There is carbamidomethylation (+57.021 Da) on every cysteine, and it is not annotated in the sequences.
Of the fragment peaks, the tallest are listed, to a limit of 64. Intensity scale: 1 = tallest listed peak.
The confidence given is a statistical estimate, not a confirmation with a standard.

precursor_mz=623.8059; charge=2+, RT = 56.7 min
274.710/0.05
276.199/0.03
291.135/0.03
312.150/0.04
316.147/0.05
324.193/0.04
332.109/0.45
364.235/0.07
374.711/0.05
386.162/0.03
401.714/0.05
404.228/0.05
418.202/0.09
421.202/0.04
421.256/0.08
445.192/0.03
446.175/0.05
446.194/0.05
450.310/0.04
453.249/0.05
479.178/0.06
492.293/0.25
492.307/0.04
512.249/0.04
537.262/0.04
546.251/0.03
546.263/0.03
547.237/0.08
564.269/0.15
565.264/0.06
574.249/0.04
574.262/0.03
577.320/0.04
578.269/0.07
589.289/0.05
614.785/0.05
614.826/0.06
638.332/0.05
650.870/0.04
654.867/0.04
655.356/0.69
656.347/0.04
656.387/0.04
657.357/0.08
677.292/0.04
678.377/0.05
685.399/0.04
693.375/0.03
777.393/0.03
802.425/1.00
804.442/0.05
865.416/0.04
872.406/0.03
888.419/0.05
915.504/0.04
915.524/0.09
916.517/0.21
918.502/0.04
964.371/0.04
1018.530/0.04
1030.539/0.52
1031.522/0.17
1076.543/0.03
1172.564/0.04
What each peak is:
m/z 332.109: b3
m/z 401.714: y6(2+)
m/z 404.228: y3-NH3
m/z 421.256: y3
m/z 445.192: b4
m/z 492.293: y4
m/z 574.249: b5-H2O
m/z 638.332: y5-NH3
m/z 655.356: y5
m/z 802.425: y6
m/z 915.504: y7
m/z 1030.539: y8
ID: SEDLFYAFVR (99%)
Modifications: none
Molecular formula: C59H83N13O17
Error: -4.6 ppm
Explained intensity: 54%
Bond coverage: 6 of 9
Protein: PD(D/E)XK endonuclease domain-containing protein (NEF87_002783, A0ABY6HSL3)
Protein positions: 74-83
Taxon: Candidatus Lokiarchaeum

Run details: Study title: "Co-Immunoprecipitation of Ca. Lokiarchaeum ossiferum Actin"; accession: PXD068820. In terms of species, the sample is from Candidatus Lokiarchaeum ossiferum. Recorded for this sample: material: formaldehyde-crosslinked cell lysate; treatment: anti-Lokiactin antibody pull-down; extract: immunoprecipitation, on-bead digest. The peptides come from proteins digested with trypsin. Run on timsTOF HT.